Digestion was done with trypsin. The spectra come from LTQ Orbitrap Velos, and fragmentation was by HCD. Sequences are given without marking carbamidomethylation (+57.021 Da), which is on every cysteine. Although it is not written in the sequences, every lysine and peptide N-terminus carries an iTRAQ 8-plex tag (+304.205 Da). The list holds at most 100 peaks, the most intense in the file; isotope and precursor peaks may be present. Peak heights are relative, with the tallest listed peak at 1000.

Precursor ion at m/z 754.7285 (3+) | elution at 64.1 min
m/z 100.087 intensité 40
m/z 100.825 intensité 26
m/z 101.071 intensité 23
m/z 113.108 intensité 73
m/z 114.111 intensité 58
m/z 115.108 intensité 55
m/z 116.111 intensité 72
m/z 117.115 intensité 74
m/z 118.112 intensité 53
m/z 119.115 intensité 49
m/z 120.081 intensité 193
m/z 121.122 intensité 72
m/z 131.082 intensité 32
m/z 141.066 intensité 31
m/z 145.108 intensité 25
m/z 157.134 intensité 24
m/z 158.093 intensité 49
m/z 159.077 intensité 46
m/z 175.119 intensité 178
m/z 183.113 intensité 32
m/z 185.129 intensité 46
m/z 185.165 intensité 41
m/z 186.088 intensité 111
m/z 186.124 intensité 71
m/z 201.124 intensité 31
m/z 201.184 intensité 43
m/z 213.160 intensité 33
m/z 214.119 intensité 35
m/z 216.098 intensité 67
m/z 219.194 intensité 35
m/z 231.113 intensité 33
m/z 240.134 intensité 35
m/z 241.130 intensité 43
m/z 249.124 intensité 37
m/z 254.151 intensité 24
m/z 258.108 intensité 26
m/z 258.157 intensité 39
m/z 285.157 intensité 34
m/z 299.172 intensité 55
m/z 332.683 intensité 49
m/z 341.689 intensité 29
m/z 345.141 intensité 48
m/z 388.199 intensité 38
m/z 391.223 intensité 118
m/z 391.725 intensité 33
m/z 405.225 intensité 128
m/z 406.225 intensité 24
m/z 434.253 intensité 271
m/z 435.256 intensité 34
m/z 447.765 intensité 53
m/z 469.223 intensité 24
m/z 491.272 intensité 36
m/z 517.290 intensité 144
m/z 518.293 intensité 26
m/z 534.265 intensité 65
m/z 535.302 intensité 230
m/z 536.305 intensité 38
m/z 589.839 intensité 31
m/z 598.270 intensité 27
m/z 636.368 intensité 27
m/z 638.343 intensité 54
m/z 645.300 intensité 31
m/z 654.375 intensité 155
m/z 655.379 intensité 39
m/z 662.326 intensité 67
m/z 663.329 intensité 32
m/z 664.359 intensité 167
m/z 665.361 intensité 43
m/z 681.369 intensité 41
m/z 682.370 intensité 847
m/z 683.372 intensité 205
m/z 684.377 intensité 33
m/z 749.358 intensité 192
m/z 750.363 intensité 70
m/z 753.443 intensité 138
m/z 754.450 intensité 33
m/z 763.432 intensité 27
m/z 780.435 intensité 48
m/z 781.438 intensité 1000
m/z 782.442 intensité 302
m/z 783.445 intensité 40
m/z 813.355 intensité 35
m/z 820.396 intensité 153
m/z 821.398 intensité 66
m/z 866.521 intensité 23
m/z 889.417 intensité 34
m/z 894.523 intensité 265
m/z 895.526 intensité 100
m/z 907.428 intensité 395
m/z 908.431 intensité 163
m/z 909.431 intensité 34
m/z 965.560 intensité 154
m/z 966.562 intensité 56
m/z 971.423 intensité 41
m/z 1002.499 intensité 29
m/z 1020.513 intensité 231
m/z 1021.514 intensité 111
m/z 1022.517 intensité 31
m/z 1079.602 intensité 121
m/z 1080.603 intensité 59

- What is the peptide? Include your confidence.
  ETFVIANVLSASQEFM[+15.9949]R
Probability correct: 99%

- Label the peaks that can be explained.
  101.07: imm. Q
113.11: reporter ion
114.11: reporter ion
115.11: reporter ion
116.11: reporter ion
117.12: reporter ion
118.11: reporter ion
119.12: reporter ion
121.12: reporter ion
131.08: internal-SA-CO
141.07: internal-SA-H2O
157.13: internal-IA-CO
158.09: y1-NH3
159.08: internal-SA
175.12: y1
183.11: internal-LS-H2O
185.13: internal-IA
185.17: internal-VI-CO
186.09: internal-AN
186.12: internal-NV-CO
201.12: internal-LS
213.16: internal-VI
214.12: internal-NV
216.10: internal-SQ
231.11: internal-TF-H2O
249.12: internal-TF
258.11: internal-QE
258.16: y2-CH4SO
285.16: internal-ANV
299.17: internal-IAN
345.14: internal-SQE
405.23: y3-CH4SO
406.23: y3-CH4SO isotope
434.25: b1
435.26: b1 isotope
469.22: y3
517.29: b2-H2O
518.29: b2-H2O isotope
534.27: y4-CH4SO
535.30: b2
536.31: b2 isotope
598.27: y4
654.38: a3
655.38: a3 isotope
662.33: y5-CH4SO
663.33: y5-CH4SO isotope
664.36: b3-H2O
665.36: b3-H2O isotope
682.37: b3
683.37: b3 isotope
684.38: b3 2nd isotope
749.36: y6-CH4SO
750.36: y6-CH4SO isotope
753.44: a4
754.45: a4 isotope
763.43: b4-H2O
781.44: b4
782.44: b4 isotope
783.45: b4 2nd isotope
813.36: y6
820.40: y7-CH4SO
821.40: y7-CH4SO isotope
866.52: a5
894.52: b5
895.53: b5 isotope
907.43: y8-CH4SO
908.43: y8-CH4SO isotope
909.43: y8-CH4SO 2nd isotope
965.56: b6
966.56: b6 isotope
971.42: y8
1020.51: y9-CH4SO
1021.51: y9-CH4SO isotope
1022.52: y9-CH4SO 2nd isotope
1079.60: b7
1080.60: b7 isotope